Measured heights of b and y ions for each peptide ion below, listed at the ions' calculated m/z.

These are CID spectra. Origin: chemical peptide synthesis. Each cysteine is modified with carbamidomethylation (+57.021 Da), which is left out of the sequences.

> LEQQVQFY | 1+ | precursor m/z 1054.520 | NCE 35
371.19  2 = b3
457.21  3 = y3
499.25  5 = b4
556.28  1 = y4
598.32  33 = b5
684.34  5 = y5
726.38  33 = b6
812.39  7 = y6
873.45  100 = b7

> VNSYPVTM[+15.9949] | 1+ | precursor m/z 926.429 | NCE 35
267.10  4 = y2
463.22  100 = y4
464.21  2 = b4
626.29  11 = y5
660.34  9 = b6
713.32  8 = y6
761.38  13 = b7

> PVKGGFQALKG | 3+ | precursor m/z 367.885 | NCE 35
194.63  2 = y4++
197.13  14 = b2
204.13  30 = y2
220.14  2 = b5++
258.66  6 = y5++
293.67  24 = b6++
317.22  25 = y3
325.22  9 = b3
332.19  12 = y6++
357.70  18 = b7++
360.71  3 = y7++
382.24  4 = b4
388.26  89 = y4
389.22  18 = y8++
393.22  37 = b8++
439.27  7 = b5
449.76  34 = b9++
453.26  100 = y9++
502.80  93 = y10++
513.81  4 = b10++
516.31  19 = y5
586.33  9 = b6
663.38  2 = y6
714.39  3 = b7
777.43  14 = y8
785.43  13 = b8
898.51  1 = b9

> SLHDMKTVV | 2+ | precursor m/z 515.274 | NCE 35
201.12  6 = b2
217.15  3 = y2
338.18  8 = b3
356.68  12 = b6++
407.20  6 = b7++
415.22  100 = y7++
446.30  2 = y4
453.21  7 = b4
456.73  43 = b8++
471.76  3 = y8++
577.34  8 = y5
584.25  8 = b5
692.36  14 = y6
712.34  17 = b6
813.39  5 = b7
829.42  7 = y7
912.46  5 = b8

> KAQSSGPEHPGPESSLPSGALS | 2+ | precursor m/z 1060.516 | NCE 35
502.26  1 = b5
531.28  24 = y6
559.28  1 = b6
644.36  3 = y7
668.33  3 = y14++
781.38  2 = y16++
785.38  9 = b8
795.38  6 = b16++
818.43  2 = y9
843.91  4 = b17++
887.42  10 = b18++
915.93  7 = b19++
922.44  63 = b9
951.45  40 = b20++
960.95  3 = y20++
996.47  5 = y21++
1008.00  100 = b21++
1019.49  2 = b10
1044.52  4 = y11
1076.51  5 = b11
1101.54  4 = y12
1198.59  52 = y13
1302.61  8 = b13
1335.65  5 = y14
1389.64  1 = b14
1476.67  2 = b15
1561.75  5 = y16
1589.76  34 = b16
1618.77  3 = y17
1705.80  2 = y18
1792.83  2 = y19